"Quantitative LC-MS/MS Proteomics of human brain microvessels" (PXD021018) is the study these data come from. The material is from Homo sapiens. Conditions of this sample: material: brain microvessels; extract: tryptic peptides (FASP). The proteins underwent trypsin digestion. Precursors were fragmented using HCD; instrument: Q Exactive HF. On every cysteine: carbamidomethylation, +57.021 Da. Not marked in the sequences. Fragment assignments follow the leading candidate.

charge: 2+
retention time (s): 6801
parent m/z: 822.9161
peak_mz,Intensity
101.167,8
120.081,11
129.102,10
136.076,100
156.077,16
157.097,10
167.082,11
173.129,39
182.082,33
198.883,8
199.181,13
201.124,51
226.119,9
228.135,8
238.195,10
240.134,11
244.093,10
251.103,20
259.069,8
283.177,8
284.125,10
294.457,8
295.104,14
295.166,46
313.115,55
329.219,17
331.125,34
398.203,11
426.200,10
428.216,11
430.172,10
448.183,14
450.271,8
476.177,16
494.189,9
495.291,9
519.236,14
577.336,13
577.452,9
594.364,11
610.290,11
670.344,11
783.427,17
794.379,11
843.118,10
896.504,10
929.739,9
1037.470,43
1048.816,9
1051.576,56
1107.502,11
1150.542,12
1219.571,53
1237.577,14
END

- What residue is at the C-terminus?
  Tyrosine, i.e. Y.

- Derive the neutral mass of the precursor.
  The neutral mass is 1643.818 Da, from (m/z − 1.00728) × 2.

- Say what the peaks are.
  y1 +Y 182.08, y2 +L 295.17, y4 +SL 495.29, b2 +LS 201.12, b8 794.38, b10 +QD 1037.47, b10(2+) 519.24, b11 +I 1150.54, b12 +S 1237.58, b3-H2O 240.13, b12-H2O 1219.57, b12-H2O(2+) 610.29, a2 173.13, internal-GV-CO 129.10, internal-GV 157.10, internal-VQ 228.14, internal-QD 244.09, imm(Y) 136.08

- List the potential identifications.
  LSGVQDGHQDISLLY
Match confidence: 99%